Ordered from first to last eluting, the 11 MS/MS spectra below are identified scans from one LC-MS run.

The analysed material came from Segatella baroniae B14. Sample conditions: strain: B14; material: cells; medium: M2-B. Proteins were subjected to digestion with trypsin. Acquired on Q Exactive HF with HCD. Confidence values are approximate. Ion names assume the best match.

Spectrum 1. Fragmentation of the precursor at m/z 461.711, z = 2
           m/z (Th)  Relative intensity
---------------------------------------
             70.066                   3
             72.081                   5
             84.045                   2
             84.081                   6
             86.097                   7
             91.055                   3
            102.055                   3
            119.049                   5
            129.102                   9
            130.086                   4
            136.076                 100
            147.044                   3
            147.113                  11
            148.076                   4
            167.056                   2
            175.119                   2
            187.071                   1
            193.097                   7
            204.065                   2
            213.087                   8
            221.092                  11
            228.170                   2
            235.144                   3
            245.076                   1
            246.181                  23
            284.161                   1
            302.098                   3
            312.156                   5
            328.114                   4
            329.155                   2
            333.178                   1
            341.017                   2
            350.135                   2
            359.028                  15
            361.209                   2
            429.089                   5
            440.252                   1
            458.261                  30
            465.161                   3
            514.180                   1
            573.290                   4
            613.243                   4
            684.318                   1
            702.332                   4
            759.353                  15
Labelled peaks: 70.066 is immonium P, 72.081 is immonium V, 84.045 is immonium E-18, 84.081 is immonium K-17, 102.055 is immonium E, 129.102 is y1-18, 130.086 is y1-17, 136.076 is immonium Y, 147.113 is y1, 187.071 is internal-GE, 193.097 is a2, 213.087 is internal-DP, 221.092 is b2, 228.170 is y2-18, 245.076 is internal-ED, 246.181 is y2, 302.098 is internal-GED, 312.156 is internal-PDV, 328.114 is internal-DPD, 350.135 is b3, 361.209 is y3, 440.252 is y4-18, 458.261 is y4, 465.161 is b4, 573.290 is y5, 684.318 is y6-18, 702.332 is y6, 759.353 is y7
Hits:
1. YGEDPDVK: 0.99
Share of listed intensity explained: 81% | Bonds covered: 7 of 7 | Order not shown by the fragments: none

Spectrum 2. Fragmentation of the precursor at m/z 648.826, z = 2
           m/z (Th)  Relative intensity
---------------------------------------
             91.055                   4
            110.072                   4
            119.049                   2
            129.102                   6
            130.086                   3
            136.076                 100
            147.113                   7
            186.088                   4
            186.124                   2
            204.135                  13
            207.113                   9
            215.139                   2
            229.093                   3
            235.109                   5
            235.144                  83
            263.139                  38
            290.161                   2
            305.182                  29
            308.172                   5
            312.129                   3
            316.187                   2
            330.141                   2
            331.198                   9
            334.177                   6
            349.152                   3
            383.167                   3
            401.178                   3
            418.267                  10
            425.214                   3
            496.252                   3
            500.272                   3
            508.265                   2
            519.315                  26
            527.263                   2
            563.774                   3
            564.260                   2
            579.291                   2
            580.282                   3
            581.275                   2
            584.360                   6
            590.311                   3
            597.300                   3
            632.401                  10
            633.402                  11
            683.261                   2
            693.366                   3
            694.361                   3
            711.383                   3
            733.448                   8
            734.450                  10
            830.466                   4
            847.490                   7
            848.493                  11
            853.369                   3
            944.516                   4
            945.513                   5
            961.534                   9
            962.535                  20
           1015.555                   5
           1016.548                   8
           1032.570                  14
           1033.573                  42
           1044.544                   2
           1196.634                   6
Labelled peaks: 110.072 is immonium H, 129.102 is y1-18, 130.086 is y1-17, 147.113 is y1, 290.161 is b3-18, 308.172 is b3, 331.198 is y3, 563.774 is y10^2+, 853.369 is b8
Hits:
1. GIHIDDSDIPSK: 0.90
Share of listed intensity explained: 7% | Bonds covered: 5 of 11 | Order not shown by the fragments: G1-I2, I4-D8, P10-S11
Further peaks fit a co-eluting peptide: VYANNTITITGK, 2+, precursor 647.85. Ions: 204.135 is y2, 263.139 is b2, 305.182 is y3, 334.177 is b3, 418.267 is y4, 519.315 is y5, 632.401 is y6, 733.448 is y7, 847.490 is y8, 961.534 is y9, 1032.570 is y10

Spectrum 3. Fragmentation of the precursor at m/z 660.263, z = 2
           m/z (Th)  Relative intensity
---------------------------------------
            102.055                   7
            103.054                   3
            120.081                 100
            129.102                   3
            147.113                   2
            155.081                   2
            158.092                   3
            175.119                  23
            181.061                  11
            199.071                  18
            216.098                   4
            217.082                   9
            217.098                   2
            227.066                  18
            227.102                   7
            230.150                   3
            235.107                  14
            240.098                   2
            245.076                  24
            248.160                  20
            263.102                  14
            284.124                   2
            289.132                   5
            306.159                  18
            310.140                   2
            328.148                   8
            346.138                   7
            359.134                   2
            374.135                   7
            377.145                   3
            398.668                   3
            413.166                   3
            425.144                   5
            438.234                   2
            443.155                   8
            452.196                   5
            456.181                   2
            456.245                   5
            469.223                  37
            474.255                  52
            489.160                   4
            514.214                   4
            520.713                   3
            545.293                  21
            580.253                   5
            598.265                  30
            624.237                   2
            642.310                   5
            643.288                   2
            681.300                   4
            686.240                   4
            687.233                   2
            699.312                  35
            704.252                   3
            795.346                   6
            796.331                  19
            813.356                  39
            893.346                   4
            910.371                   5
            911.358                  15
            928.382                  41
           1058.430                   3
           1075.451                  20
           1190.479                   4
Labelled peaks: 102.055 is a1, 120.081 is immonium F, 158.092 is y1-17, 175.119 is y1, 216.098 is internal-NT, 217.082 is a2, 227.066 is b2-18, 235.107 is internal-DF-28, 245.076 is b2, 263.102 is internal-DF, 289.132 is y2-17, 306.159 is y2, 374.135 is b3-18, 377.145 is internal-FDN, 398.668 is y6-17^2+, 452.196 is y3-17, 456.181 is y7-17^2+, 469.223 is y3, 489.160 is b4-18, 580.253 is y4-18, 598.265 is y4, 681.300 is y5-18, 699.312 is y5, 704.252 is b6-18, 795.346 is y6-18, 796.331 is y6-17, 813.356 is y6, 910.371 is y7-18, 911.358 is y7-17, 928.382 is y7, 1058.430 is y8-17, 1075.451 is y8, 1190.479 is y9
Hits:
1. EDFDNTEYMR: 0.99
Share of listed intensity explained: 71% | Bonds covered: 9 of 9 | Order not shown by the fragments: none

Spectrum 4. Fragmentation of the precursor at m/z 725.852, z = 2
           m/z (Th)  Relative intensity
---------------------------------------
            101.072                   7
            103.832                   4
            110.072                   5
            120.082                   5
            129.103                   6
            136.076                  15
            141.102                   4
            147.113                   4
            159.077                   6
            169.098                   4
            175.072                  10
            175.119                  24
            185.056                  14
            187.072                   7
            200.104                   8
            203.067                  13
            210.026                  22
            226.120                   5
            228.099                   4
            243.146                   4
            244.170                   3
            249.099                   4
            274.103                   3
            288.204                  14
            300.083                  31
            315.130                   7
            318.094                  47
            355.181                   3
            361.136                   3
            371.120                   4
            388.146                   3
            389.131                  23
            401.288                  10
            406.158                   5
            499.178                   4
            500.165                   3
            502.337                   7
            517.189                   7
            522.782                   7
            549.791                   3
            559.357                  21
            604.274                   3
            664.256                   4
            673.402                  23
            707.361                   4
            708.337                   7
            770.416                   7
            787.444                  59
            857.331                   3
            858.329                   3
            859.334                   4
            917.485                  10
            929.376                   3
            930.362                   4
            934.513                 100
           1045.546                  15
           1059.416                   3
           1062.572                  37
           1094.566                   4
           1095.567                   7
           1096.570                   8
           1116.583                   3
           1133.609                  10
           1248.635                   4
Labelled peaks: 101.072 is immonium Q, 120.082 is immonium F, 159.077 is internal-GT, 175.072 is a2, 175.119 is y1, 185.056 is b2-18, 187.072 is internal-DA, 200.104 is internal-AQ, 203.067 is b2, 274.103 is internal-SDA, 288.204 is y2, 300.083 is b3-18, 315.130 is internal-DAQ, 318.094 is b3, 361.136 is a4, 371.120 is b4-18, 389.131 is b4, 401.288 is y3, 499.178 is b5-18, 500.165 is b5-17, 502.337 is y4, 517.189 is b5, 522.782 is y9-18^2+, 559.357 is y5, 664.256 is b6, 673.402 is y6, 770.416 is y7-17, 787.444 is y7, 917.485 is y8-17, 934.513 is y8, 1045.546 is y9-17, 1062.572 is y9, 1116.583 is y10-17, 1133.609 is y10, 1248.635 is y11
Hits:
1. DSDAQFNNGTIIR: 0.99
Share of listed intensity explained: 79% | Bonds covered: 11 of 12 | Order not shown by the fragments: D1-S2

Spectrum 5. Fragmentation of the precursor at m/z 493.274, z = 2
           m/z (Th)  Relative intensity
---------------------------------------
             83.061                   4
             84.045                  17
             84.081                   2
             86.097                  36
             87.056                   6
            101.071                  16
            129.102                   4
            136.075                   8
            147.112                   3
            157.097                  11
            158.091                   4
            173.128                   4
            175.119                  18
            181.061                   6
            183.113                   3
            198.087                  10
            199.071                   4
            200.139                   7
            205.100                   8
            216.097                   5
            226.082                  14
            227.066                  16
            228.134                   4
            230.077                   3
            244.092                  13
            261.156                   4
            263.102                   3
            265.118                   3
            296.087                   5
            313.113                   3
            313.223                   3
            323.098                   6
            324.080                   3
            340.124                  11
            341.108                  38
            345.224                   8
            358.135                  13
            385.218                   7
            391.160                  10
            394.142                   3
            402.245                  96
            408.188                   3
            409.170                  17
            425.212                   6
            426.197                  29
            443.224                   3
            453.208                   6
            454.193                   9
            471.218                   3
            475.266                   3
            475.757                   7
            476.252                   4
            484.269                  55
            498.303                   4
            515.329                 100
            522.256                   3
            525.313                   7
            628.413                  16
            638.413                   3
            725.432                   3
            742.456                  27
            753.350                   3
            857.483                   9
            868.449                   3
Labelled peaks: 84.045 is immonium Q-17, 86.097 is immonium L/I, 87.056 is immonium N, 101.071 is a1, 158.091 is y1-17, 175.119 is y1, 200.139 is internal-NI-28, 216.097 is a2, 226.082 is b2-18, 227.066 is b2-17, 228.134 is internal-NI, 230.077 is internal-DN, 244.092 is b2, 340.124 is b3-18, 341.108 is b3-17, 345.224 is y3, 358.135 is b3, 385.218 is y4-17, 402.245 is y4, 443.224 is a4, 453.208 is b4-18, 454.193 is b4-17, 471.218 is b4, 484.269 is prec-18^2+, 498.303 is y5-17, 515.329 is y5, 628.413 is y6, 725.432 is y7-17, 742.456 is y7, 857.483 is y8
Hits:
1. QDNILGGIR: 0.99
Share of listed intensity explained: 74% | Bonds covered: 7 of 8 | Order not shown by the fragments: G7-I8

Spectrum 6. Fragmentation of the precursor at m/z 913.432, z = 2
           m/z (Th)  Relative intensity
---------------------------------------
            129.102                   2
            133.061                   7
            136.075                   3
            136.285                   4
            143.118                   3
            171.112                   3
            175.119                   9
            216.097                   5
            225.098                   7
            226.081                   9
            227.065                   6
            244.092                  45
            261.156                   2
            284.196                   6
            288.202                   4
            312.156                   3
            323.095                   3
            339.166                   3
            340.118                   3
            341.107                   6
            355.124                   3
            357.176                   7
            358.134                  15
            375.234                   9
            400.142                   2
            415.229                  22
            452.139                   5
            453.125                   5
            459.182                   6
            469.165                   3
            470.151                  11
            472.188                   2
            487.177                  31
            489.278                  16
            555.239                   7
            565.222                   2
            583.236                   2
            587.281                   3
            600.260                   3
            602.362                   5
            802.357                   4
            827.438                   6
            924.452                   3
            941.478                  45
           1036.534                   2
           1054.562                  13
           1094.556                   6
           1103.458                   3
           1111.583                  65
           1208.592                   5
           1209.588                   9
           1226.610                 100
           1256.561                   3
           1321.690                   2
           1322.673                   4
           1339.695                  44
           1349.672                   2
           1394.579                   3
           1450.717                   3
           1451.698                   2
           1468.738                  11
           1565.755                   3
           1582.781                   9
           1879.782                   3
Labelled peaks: 129.102 is y1-18, 136.075 is immonium Y, 143.118 is a2, 171.112 is b2, 261.156 is y2, 284.196 is b3, 415.229 is y4, 587.281 is y6
Hits:
1. GILFYQGC[+57.0215]SNVGDPGNK: 0.90
Share of listed intensity explained: 7% | Bonds covered: 5 of 16 | Order not shown by the fragments: G1-I2, F4-V11, G12-D13, P14-G15, N16-K17

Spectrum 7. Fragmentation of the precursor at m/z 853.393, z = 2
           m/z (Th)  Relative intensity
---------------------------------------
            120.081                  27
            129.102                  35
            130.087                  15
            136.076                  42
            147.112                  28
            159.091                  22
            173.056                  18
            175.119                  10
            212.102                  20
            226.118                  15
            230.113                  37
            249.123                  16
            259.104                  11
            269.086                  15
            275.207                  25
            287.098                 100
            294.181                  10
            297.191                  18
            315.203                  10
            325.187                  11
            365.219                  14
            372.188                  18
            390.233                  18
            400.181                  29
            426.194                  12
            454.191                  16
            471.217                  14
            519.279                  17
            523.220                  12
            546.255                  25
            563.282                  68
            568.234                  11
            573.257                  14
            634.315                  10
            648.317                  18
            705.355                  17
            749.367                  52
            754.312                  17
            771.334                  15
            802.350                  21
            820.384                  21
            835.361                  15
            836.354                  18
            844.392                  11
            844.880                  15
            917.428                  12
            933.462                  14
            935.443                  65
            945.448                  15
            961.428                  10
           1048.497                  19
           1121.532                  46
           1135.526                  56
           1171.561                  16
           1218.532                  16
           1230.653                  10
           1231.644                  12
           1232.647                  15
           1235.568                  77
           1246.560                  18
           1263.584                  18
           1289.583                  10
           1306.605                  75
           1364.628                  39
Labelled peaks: 129.102 is y1-18, 130.087 is y1-17, 147.112 is y1, 159.091 is immonium W, 173.056 is b2, 259.104 is a3, 269.086 is b3-18, 275.207 is y2, 287.098 is b3, 372.188 is a4, 390.233 is y3, 400.181 is b4, 454.191 is b5-17, 471.217 is b5, 519.279 is y4, 568.234 is b6-17, 648.317 is y5, 749.367 is y6, 754.312 is b7-17, 771.334 is b7, 844.392 is prec-18^2+, 844.880 is prec-17^2+, 917.428 is y7-18, 935.443 is y7, 1121.532 is y8, 1218.532 is y9-17, 1235.568 is y9, 1289.583 is y10-17, 1306.605 is y10
Hits:
1. DGNLANWWTEEDKK: 0.99
Share of listed intensity explained: 54% | Bonds covered: 12 of 13 | Order not shown by the fragments: D1-G2

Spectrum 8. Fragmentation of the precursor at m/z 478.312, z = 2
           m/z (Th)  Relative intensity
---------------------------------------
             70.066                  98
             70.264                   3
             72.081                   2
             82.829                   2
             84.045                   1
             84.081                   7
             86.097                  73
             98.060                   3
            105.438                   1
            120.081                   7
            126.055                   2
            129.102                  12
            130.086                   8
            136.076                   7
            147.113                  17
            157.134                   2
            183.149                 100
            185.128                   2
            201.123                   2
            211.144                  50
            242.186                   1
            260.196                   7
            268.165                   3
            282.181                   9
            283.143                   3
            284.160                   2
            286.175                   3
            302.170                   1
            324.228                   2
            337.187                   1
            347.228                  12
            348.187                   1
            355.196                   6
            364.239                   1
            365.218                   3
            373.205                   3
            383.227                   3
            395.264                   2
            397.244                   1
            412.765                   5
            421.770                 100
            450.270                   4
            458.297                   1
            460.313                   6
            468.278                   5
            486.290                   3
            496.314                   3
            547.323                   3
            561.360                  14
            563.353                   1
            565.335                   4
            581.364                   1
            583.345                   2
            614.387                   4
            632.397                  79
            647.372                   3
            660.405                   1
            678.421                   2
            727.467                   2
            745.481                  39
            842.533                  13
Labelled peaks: 70.066 is immonium P, 84.081 is immonium K-17, 86.097 is immonium L/I, 129.102 is y1-18, 130.086 is y1-17, 147.113 is y1, 157.134 is internal-IA-28, 183.149 is a2, 185.128 is internal-IA, 201.123 is internal-LS, 211.144 is b2, 242.186 is y2-18, 260.196 is y2, 268.165 is internal-IAT-18, 282.181 is internal-PIA, 284.160 is internal-TLS-18, 286.175 is internal-IAT, 302.170 is internal-TLS, 324.228 is b3, 347.228 is y3, 364.239 is y7-18^2+, 373.205 is internal-ATLS, 383.227 is internal-PIAT, 395.264 is b4, 412.765 is y8-18^2+, 421.770 is y8^2+, 460.313 is y4, 496.314 is b5, 561.360 is y5, 583.345 is internal-PIATLS, 614.387 is y6-18, 632.397 is y6, 678.421 is b7-18, 727.467 is y7-18, 745.481 is y7, 842.533 is y8
Hits:
1. LPIATLSLK: 0.99
Share of listed intensity explained: 91% | Bonds covered: 8 of 8 | Order not shown by the fragments: none

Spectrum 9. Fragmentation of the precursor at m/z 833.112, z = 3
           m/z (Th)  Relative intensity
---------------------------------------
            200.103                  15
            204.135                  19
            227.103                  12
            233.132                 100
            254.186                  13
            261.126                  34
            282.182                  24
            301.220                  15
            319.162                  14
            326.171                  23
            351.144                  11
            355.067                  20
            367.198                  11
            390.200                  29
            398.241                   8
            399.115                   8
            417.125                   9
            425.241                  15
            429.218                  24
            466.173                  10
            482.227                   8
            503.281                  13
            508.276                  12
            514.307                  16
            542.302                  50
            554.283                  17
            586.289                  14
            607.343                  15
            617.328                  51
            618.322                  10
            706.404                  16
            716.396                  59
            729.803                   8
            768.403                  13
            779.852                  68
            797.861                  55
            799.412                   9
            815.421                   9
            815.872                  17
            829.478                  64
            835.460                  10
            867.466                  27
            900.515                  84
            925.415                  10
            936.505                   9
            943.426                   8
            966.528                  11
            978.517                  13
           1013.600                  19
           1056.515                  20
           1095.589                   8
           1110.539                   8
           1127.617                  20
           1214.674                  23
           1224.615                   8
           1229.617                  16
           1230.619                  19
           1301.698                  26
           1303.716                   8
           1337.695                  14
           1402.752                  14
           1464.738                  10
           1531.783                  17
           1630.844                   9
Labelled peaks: 204.135 is y2, 227.103 is internal-PE, 233.132 is a2, 261.126 is b2, 282.182 is internal-IPA, 319.162 is y3, 326.171 is internal-PEV, 390.200 is y4, 398.241 is internal-AIVN, 425.241 is internal-PEVV, 429.218 is b4, 503.281 is y5, 508.276 is internal-PAIPE, 514.307 is a5, 542.302 is b5, 554.283 is internal-PEVVE, 607.343 is internal-PAIPEV, 617.328 is y6, 716.396 is y7, 768.403 is b7, 829.478 is y8, 867.466 is b8, 900.515 is y9, 966.528 is b9, 978.517 is y19^2+, 1013.600 is y10, 1095.589 is b10, 1214.674 is y12, 1301.698 is y13, 1402.752 is y14, 1531.783 is y15, 1630.844 is y16
Hits:
1. M[+15.9949]IPAIPEVVETSSNLAIVNIADGK: 0.99
Share of listed intensity explained: 64% | Bonds covered: 18 of 23 | Order not shown by the fragments: M1-I2, P3-A4, P6-E7, S13-N14, G23-K24

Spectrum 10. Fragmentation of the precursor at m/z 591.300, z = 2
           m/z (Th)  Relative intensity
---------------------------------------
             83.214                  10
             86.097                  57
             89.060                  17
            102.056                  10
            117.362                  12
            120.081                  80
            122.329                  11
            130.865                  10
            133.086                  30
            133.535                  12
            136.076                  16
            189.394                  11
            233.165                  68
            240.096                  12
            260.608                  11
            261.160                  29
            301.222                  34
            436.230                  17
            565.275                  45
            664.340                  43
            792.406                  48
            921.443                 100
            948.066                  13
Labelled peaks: 86.097 is immonium L/I, 102.056 is immonium E, 120.081 is immonium F, 233.165 is a2, 261.160 is b2, 436.230 is y3, 565.275 is y4, 664.340 is y5, 792.406 is y6, 921.443 is y7
Hits:
1. LFEQVEFNR: 0.99
Share of listed intensity explained: 72% | Bonds covered: 5 of 8 | Order not shown by the fragments: L1-F2, F7-R9

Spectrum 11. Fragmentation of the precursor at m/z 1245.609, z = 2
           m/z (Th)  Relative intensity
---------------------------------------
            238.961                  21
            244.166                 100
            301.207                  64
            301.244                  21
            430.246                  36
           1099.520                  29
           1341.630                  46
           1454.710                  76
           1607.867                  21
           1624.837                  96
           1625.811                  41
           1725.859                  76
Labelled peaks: 244.166 is y2, 430.246 is y3, 1341.630 is y11, 1454.710 is y12, 1624.837 is y14, 1725.859 is y15
Hits:
1. TTYGDNLTGLLNNFNGFFAWPK: 0.90
Share of listed intensity explained: 69% | Bonds covered: 6 of 21 | Order not shown by the fragments: T1-L7, G9-L10, N12-A19, P21-K22